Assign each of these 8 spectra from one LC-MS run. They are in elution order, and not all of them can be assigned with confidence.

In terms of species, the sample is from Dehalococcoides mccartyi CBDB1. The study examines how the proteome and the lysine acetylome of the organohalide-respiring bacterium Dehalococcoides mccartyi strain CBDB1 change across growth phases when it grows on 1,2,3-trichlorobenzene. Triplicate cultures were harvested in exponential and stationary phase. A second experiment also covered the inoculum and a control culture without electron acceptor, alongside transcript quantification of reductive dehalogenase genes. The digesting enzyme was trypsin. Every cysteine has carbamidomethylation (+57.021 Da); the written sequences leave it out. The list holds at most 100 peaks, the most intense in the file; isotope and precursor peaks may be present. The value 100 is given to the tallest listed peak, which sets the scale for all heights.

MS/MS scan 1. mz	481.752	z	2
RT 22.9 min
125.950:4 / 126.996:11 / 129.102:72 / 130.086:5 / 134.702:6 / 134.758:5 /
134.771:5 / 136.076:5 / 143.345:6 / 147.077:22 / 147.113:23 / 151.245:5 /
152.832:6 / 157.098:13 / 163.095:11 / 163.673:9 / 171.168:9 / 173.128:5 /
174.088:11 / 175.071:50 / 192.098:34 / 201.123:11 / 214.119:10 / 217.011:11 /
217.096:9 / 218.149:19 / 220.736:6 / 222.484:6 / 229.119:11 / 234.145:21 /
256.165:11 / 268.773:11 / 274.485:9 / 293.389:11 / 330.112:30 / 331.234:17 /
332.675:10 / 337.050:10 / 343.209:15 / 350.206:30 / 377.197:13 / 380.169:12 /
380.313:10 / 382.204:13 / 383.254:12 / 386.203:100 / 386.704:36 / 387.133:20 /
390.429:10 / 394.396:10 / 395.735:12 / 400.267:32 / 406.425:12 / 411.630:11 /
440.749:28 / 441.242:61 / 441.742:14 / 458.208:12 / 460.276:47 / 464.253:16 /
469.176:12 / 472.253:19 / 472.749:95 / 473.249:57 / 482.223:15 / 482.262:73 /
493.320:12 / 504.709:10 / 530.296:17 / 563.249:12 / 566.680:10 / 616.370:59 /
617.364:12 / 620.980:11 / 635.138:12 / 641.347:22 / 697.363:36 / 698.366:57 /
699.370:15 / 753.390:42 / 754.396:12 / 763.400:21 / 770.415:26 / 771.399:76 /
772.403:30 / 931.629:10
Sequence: QAM(ox)GVELAK 90%
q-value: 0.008
Residues whose order the peaks leave open: Q1-A2, G4-V5
Assigned peaks:
precursor-H2O 2+: 472.749
y1-H2O: 129.102
y6: 616.370
precursor-H2O 2+ M+1: 473.249
y4: 460.276
b3-NH3: 330.112
y7-CH4SO 2+: 350.206
y1: 147.113
y7: 763.400
b4-NH3: 387.133
y2: 218.149
y3: 331.234
y7 2+: 382.204
y2-NH3: 201.123
y1-NH3: 130.086

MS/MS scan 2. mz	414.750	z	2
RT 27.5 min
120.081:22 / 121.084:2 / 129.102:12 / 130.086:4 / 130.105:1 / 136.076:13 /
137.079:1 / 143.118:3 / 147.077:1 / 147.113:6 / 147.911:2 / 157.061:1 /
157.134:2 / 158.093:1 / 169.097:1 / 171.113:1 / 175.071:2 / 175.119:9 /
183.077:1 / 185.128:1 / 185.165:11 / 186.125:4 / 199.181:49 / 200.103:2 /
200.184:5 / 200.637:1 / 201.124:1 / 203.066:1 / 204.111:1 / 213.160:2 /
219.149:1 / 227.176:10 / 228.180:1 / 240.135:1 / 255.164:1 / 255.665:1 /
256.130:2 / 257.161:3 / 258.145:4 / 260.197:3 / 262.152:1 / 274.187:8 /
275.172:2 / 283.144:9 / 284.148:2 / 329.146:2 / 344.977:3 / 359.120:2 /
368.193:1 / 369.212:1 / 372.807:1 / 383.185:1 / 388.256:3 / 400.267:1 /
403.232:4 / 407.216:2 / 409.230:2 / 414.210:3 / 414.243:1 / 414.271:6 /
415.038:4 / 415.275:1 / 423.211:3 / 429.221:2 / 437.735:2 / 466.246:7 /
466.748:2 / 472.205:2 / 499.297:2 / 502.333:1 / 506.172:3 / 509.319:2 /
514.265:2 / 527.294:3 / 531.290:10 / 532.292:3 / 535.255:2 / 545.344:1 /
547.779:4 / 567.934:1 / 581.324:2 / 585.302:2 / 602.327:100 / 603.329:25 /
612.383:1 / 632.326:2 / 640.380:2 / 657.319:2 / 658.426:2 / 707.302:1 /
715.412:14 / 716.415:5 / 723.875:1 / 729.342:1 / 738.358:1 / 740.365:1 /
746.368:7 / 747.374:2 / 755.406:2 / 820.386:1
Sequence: LIAQEVR 98%
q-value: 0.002
Residues whose order the peaks leave open: none
Assigned peaks:
y5: 602.327
a2: 199.181
y5 M+1: 603.329
y6: 715.412
b2: 227.176
y4: 531.290
y1: 175.119
y2: 274.187
y6 M+1: 716.415
a2 M+1: 200.184
y3: 403.232
y4 M+1: 532.292
y2-NH3: 257.161
IA-CO internal: 157.134
y5-NH3: 585.302
y4-NH3: 514.265
AQE internal: 329.146
AQ internal: 200.103
IA internal: 185.128
y1-NH3: 158.093
b2 M+1: 228.180

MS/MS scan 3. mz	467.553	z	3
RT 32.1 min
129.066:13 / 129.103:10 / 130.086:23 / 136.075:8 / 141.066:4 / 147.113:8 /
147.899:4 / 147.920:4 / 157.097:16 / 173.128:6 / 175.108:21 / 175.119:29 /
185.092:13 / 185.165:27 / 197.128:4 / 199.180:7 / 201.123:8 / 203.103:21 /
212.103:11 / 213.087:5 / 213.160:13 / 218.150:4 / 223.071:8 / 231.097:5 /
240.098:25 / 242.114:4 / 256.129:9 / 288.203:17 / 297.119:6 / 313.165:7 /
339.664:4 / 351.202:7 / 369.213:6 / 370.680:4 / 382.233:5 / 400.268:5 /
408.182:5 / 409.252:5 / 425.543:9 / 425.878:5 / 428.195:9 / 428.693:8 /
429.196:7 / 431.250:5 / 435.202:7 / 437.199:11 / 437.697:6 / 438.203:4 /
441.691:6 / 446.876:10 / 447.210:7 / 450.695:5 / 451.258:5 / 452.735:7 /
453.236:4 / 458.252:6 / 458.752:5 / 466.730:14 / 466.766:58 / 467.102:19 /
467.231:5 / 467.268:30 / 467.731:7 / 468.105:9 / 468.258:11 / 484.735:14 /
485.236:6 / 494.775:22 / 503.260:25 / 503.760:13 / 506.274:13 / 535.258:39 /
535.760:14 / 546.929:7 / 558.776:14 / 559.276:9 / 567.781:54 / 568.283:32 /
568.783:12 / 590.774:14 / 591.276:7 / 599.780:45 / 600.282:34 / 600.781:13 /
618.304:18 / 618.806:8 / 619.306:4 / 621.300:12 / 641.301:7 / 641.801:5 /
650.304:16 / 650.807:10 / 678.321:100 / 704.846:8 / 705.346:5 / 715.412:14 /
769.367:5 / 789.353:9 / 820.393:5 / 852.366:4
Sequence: TTETVEDM(ox)FRR 98%
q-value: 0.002
Residues whose order the peaks leave open: M8-R10
Assigned peaks:
y9-CH4SO 2+: 567.781
y9 2+: 599.780
y8 2+: 535.258
y9 2+ M+1: 600.282
y9-CH4SO 2+ M+1: 568.283
y1: 175.119
y8-CH4SO 2+: 503.260
a2: 175.108
b2: 203.103
y10-CH4SO 2+: 618.304
y10 2+: 650.304
y9-H2O 2+: 590.774
y8 2+ M+1: 535.760
y7 2+: 484.735
b2-H2O: 185.092
y9 2+ M+2: 600.781
y8-CH4SO 2+ M+1: 503.760
y9-CH4SO 2+ M+2: 568.783
y10 2+ M+1: 650.807
y10-CH4SO 2+ M+1: 618.806
y9-H2O 2+ M+1: 591.276
y4 2+: 313.165
y10-H2O 2+: 641.301
y7-CH4SO 2+: 452.735
y6 2+: 435.202
y7 2+ M+1: 485.236
y10-H2O 2+ M+1: 641.801
y6-NH3: 852.366
y7-CH4SO 2+ M+1: 453.236
y10-CH4SO 2+ M+2: 619.306
y5 2+: 370.680

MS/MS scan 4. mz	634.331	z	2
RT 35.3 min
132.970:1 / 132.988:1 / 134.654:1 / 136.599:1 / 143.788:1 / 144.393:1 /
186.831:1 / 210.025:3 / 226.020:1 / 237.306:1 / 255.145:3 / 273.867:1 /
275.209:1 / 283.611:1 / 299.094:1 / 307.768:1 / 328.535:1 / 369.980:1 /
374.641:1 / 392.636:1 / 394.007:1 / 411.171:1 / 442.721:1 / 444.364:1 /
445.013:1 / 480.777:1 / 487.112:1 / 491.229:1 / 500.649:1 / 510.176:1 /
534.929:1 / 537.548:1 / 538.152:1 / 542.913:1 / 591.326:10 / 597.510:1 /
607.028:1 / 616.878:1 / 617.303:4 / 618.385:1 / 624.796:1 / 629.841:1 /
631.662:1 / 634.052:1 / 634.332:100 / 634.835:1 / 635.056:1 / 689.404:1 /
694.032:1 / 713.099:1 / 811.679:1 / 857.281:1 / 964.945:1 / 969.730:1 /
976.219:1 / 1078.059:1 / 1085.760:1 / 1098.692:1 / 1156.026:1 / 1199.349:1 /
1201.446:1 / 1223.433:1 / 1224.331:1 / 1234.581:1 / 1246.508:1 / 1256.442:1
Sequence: not identified

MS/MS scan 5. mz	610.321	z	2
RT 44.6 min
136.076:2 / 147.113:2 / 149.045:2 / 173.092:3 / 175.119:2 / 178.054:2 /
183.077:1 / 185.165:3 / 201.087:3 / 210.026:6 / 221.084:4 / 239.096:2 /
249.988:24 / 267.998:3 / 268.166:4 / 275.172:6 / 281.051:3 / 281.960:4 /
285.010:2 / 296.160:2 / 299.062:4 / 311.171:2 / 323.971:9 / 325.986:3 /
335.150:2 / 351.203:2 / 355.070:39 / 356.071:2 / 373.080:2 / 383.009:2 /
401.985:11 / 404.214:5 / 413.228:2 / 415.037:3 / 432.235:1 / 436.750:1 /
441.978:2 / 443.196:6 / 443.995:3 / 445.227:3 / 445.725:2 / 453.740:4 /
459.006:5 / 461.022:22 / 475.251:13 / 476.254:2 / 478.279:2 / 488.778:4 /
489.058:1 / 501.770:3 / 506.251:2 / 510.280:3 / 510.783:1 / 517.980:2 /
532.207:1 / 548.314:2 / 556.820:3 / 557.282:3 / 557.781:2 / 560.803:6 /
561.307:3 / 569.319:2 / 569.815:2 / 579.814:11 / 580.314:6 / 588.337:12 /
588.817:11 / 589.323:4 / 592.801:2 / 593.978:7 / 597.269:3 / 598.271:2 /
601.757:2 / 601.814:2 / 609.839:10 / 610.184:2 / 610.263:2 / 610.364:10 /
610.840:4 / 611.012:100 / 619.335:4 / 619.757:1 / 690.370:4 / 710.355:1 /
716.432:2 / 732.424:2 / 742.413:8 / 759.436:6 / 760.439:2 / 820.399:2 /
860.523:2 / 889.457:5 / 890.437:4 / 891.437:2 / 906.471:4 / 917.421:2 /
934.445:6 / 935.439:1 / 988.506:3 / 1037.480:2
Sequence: no peptide assigned

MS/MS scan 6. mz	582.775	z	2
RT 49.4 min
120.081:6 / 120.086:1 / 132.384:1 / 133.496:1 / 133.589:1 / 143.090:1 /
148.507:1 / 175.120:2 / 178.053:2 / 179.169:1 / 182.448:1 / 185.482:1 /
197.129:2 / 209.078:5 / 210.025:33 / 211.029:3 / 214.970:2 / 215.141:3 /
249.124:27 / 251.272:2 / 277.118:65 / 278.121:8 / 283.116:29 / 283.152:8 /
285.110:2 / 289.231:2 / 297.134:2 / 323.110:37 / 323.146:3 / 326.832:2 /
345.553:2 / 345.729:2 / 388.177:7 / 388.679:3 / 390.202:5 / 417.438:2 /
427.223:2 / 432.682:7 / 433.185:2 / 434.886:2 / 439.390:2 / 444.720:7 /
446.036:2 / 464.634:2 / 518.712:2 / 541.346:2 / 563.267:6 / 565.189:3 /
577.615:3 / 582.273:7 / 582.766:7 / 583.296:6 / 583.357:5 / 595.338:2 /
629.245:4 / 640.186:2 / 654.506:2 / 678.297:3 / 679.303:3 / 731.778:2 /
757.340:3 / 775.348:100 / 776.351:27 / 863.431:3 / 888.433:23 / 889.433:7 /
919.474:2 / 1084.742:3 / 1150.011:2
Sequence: FEIPDTDAEK 75%
Assigned peaks:
y7: 775.348
b2: 277.118
y7 M+1: 776.351
a2: 249.124
y8: 888.433
b2 M+1: 278.121
y7 2+: 388.177
y8 2+: 444.720
y8 M+1: 889.433
y5: 563.267
imm F: 120.081
b3: 390.202
PDTDAE internal: 629.245
y6: 678.297
y6 M+1: 679.303
y7-H2O: 757.340
y7 2+ M+1: 388.679

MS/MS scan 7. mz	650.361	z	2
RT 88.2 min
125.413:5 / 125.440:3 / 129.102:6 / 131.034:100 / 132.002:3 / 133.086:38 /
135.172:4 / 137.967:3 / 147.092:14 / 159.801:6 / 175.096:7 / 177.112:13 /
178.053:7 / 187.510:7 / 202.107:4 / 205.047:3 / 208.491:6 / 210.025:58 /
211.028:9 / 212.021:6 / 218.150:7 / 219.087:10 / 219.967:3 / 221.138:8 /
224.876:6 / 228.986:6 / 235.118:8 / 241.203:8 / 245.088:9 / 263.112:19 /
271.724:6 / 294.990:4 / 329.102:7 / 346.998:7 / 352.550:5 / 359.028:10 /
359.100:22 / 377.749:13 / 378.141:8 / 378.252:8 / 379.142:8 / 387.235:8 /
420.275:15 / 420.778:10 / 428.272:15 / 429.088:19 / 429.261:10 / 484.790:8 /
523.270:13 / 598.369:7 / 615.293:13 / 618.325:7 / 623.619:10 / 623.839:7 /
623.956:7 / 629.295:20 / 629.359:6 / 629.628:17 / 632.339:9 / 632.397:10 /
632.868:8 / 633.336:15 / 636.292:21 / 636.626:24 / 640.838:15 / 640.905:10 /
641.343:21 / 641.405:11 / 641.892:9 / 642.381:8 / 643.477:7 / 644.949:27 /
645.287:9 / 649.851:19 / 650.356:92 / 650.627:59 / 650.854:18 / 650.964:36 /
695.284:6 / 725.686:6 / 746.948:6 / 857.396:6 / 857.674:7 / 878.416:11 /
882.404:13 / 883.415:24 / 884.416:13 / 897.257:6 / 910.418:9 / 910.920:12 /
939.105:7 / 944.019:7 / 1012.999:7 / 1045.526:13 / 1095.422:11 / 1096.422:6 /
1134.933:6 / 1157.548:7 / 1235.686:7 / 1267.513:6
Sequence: no confident match

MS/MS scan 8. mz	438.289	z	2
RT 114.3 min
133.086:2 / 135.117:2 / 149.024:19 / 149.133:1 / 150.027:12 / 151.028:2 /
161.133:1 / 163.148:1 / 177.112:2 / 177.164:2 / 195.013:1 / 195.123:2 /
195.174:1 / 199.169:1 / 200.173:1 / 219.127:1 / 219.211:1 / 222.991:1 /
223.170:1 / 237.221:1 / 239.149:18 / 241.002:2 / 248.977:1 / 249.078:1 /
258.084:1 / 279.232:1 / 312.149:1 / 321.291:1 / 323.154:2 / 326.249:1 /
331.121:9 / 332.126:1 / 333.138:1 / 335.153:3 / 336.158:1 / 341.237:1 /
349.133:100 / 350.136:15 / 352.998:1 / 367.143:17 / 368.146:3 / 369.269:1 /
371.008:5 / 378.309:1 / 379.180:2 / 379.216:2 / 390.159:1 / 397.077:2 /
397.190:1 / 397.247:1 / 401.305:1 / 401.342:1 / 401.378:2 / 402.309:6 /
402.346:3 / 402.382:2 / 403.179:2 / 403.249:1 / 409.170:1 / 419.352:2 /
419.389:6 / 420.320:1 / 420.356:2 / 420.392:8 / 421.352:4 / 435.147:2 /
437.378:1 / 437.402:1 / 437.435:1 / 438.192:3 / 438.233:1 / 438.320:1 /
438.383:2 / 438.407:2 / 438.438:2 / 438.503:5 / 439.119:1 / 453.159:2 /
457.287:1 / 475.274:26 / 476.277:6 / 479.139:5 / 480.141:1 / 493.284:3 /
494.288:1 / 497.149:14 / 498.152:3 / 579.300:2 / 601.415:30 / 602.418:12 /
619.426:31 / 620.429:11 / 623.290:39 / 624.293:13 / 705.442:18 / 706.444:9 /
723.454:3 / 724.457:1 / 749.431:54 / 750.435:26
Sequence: no peptide assigned